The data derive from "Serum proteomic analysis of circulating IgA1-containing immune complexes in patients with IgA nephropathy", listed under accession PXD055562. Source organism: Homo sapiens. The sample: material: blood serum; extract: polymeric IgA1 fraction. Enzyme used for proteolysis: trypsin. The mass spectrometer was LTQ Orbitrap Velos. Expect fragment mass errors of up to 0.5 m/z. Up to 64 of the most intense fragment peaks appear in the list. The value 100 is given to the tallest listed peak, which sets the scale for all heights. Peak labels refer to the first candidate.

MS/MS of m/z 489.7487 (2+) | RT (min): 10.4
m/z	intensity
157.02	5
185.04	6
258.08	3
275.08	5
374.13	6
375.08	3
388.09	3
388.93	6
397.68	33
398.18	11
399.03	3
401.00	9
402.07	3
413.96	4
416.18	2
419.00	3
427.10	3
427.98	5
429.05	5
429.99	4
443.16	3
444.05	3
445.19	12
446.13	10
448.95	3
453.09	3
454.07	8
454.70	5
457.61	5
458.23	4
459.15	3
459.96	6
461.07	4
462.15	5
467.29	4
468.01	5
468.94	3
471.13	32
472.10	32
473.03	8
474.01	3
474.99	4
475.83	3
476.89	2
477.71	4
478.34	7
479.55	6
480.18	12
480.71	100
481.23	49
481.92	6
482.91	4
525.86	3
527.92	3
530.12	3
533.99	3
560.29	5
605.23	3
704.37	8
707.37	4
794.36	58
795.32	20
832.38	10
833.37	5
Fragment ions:
y4+ 445.19
y6+ +DF 707.37
y7+ +S 794.36
y7++ 397.68
b2+ +PS 185.04
b8+ 832.38
a2+ 157.02
p-H2O++ 480.71
y7+ isotope 795.32
b8+ isotope 833.37
Match: PSSDFNIAK - possible; PSSFDNIAK - unlikely
These differ by one swap of neighbours.